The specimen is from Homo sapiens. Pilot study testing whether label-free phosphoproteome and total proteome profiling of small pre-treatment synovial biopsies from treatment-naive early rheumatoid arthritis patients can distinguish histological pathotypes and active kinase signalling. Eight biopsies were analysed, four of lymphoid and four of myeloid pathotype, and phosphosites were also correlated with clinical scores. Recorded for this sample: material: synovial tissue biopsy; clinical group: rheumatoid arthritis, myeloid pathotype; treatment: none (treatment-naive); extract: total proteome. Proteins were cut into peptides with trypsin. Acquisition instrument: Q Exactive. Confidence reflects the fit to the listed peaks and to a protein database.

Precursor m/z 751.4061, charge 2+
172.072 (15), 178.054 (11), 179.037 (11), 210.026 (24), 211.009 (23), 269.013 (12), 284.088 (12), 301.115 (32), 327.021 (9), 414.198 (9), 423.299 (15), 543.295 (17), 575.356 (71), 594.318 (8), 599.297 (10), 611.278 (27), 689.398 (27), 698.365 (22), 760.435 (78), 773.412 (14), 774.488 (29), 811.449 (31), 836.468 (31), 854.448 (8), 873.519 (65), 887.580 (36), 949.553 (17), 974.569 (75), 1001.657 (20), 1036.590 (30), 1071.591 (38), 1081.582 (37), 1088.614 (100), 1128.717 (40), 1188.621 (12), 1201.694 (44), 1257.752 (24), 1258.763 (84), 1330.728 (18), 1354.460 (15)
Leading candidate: [+43.0058]-QELNTLANPFLAK
Confidence: 0.90
PTMs: carbamylation on the N-terminus
Elemental formula: C67H108N18O21
Calculated mass: 1500.7936 Da
Precursor mass error: +2.7 ppm
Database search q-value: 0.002
Protein: Alpha-hemoglobin-stabilizing protein (AHSP, Q9NZD4)
Location: 72-84
Precursor neutral mass: 1500.798 Da
Explained peaks: {"172.072": "b1", "284.088": "b2-NH3", "301.115": "b2", "414.198": "b3", "575.356": "y5", "611.278": "b5-H2O", "689.398": "y6", "760.435": "y7", "873.519": "y8", "974.569": "y9", "1071.591": "y10-NH3", "1088.614": "y10", "1201.694": "y11", "1330.728": "y12"}